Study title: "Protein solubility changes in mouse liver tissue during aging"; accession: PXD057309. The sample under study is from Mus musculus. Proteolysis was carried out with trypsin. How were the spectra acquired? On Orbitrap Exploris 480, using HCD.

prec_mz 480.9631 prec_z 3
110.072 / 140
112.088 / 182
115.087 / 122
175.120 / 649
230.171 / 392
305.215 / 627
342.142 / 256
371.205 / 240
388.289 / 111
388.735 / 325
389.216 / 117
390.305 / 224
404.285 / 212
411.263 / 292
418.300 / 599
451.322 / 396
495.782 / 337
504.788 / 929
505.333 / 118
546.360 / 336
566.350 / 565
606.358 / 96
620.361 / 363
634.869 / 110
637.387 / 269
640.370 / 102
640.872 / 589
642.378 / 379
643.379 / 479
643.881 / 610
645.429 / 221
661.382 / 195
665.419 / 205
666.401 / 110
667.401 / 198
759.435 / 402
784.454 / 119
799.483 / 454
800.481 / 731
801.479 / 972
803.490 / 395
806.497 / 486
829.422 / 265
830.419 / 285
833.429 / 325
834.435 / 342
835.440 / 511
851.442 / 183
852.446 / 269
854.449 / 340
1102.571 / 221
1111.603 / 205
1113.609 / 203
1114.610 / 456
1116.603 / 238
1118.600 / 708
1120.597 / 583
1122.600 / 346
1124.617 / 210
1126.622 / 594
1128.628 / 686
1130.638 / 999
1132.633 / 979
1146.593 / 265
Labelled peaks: 451.322 y1 +K[TMTpro], 566.350 y2 +D, 665.419 y3 +V, 411.263 y4 2+ +R, 418.300 b1 +[TMTpro]-L, 505.333 b2 +S, 620.361 b3 +D, 388.735 b4 2+ +R, 495.782 b6 2+ +VD, 759.435 b4-NH3, 390.305 a1, 112.088 imm(R-NH3), 305.215 intact tag
Candidate sequences:
#1 [TMTpro]-LSDRVDK[TMTpro] | near certain
Explained intensity: 19%; Bonds covered: 6 of 6; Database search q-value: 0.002; Neutral mass: 1439.867 Da